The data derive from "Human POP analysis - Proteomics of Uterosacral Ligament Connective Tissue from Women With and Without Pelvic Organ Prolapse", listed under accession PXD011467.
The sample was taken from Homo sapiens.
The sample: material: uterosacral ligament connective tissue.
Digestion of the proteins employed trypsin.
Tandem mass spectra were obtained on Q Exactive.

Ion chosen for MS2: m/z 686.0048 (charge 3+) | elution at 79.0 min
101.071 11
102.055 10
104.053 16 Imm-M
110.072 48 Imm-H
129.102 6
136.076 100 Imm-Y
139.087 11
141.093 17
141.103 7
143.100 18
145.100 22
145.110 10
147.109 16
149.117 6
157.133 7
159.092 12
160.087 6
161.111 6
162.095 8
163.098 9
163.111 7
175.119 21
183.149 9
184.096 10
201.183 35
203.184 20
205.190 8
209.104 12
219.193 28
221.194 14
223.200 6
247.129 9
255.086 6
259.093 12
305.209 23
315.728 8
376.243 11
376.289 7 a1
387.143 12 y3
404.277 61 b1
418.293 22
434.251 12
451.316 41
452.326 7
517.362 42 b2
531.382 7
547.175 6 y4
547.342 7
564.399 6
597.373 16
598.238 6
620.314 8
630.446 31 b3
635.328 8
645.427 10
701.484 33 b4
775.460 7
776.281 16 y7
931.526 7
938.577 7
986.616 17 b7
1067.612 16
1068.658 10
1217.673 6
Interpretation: (+304.21)-VILALGDYMGATC(+57.02)HAC(+57.02) (confidence 99%)
Molecular formula: C81[13C]7H142N23[15N]O26S3 | Precursor error: +1.5 ppm | Explained intensity: 38% | Source protein: Eukaryotic initiation factor 4A-II (EIF4A2, Q14240) | Protein positions: 120-135 | Termini: one end was not made by the enzyme